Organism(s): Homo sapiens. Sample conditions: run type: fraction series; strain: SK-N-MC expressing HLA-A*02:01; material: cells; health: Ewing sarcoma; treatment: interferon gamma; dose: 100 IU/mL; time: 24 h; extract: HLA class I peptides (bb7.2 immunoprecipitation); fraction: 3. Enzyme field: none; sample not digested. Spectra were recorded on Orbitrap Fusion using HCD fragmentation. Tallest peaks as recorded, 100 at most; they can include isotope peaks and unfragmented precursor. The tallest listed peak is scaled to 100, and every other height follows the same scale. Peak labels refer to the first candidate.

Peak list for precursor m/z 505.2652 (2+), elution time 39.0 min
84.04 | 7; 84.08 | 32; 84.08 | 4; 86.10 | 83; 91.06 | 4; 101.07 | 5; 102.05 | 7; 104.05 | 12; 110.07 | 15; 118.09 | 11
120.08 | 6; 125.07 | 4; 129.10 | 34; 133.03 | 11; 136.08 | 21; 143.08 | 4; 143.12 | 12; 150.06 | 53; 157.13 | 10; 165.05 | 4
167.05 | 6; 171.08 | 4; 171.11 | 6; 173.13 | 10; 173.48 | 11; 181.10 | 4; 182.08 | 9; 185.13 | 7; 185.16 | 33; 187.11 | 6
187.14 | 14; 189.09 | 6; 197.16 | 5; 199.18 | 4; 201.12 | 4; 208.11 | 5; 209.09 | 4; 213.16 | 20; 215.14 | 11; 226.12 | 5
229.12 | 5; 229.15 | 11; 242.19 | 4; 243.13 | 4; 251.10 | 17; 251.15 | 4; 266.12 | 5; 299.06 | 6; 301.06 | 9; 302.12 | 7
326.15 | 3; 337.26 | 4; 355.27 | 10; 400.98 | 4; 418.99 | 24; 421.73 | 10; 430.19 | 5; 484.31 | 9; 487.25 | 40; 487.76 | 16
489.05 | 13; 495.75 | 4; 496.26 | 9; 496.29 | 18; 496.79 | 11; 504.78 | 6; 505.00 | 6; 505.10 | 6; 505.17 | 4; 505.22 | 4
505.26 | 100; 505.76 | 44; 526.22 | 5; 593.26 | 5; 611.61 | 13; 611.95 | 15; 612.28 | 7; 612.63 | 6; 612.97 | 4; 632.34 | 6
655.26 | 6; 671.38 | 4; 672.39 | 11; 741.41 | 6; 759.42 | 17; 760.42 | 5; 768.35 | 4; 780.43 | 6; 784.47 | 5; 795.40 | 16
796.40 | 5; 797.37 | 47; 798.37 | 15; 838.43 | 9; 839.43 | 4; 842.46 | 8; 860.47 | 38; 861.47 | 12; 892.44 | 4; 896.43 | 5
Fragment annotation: [(150.06, "y1 +M"), (251.10, "y2 +T"), (526.22, "y5 +STS"), (655.26, "y6 +E"), (768.35, "y7 +I"), (242.19, "b2 +KL"), (355.27, "b3 +I"), (484.31, "b4 +E"), (672.39, "b6 +ST"), (759.42, "b7 +S"), (860.47, "b8 +T"), (337.26, "b3-H2O"), (741.41, "b7-H2O"), (842.46, "b8-H2O"), (421.73, "b8-H2O^2+"), (496.26, "precursor-H2O^2+"), (505.26, "precursor^2+"), (84.04, "immonium E-H2O"), (84.08, "immonium K-NH3"), (86.10, "immonium L/I"), (102.05, "immonium E"), (104.05, "immonium M"), (505.76, "precursor^2+ isotope"), (861.47, "b8 isotope")]
Candidate sequences: {"KLIESTSTM": "99%"}
Mods: none
Formula: C42H76N10O16S
Calculated monoisotopic mass: 1008.5161 Da
Mass error: -0.3 ppm
Share of listed intensity explained: 42%
Protein's organism: Homo sapiens
Neutral mass: 1008.516 Da